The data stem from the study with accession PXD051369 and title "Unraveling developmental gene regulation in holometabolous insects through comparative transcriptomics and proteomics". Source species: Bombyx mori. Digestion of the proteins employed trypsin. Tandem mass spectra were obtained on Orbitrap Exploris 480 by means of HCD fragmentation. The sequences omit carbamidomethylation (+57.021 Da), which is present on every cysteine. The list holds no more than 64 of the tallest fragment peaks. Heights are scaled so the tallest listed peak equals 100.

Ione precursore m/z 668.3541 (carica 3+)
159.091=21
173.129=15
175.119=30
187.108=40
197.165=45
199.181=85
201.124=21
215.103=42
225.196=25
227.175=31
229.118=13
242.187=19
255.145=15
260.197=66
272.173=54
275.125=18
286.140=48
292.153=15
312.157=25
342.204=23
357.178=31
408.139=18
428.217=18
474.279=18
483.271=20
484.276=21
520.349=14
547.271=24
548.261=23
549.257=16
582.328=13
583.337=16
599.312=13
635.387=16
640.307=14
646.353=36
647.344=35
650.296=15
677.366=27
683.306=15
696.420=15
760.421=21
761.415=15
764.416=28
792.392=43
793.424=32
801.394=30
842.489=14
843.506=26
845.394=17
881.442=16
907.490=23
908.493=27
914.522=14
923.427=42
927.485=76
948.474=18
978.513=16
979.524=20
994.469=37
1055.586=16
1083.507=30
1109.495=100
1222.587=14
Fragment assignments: 260.20 y2 | 520.35 y4 | 635.39 y5 | 764.42 y6 | 927.49 y7 | 1055.59 y8 | 881.44 y14++ | 242.19 b2 | 801.39 b7 | 948.47 b8 | 1222.59 b10-NH3
Best hit: KIESIDDFKYEDFIIK
ID confidence: 99%
Other candidates: none
PTMs: none
Explained intensity: 18%
Cleavages seen: 8 of 15
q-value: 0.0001
Taxon: Bombyx mori
Neutral mass: 2002.040 Da